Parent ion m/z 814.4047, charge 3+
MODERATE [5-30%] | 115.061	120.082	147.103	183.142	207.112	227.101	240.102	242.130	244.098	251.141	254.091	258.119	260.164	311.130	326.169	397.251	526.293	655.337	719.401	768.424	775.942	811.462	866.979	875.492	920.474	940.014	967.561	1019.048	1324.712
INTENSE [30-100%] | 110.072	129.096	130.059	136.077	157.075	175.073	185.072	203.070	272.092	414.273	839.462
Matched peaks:
- 397.251: y3
- 526.293: y4
- 655.337: y5
- 768.424: y6
- 839.462: y7
- 967.561: y8
- 1324.712: y11
- 719.401: y12^2
- 775.942: y13^2
- 811.462: y14^2
- 875.492: y15^2
- 940.014: y16^2
- 1019.048: y18^2
- 203.070: b2
- 866.979: y15-17^2
- 272.092: b3-18
- 175.073: a2
- 110.072: imm(H)
Best candidate: DSSDGTEQALLDELKALEEHLK (confidence 0.99)
Mods: none
Theoretical neutral mass: 2440.1969 Da
Error: -1.9 ppm
Cleavages seen: 14 of 21
Order not shown by the fragments: D1-S2, S3-D4, G5-T6, D12-L14, H20-K22

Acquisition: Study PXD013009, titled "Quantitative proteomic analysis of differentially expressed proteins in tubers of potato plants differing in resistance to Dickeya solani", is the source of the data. The sample derives from Solanum tuberosum. Recorded for this sample: material: tuber tissue. Digest: trypsin. The measurements were made on Q Exactive.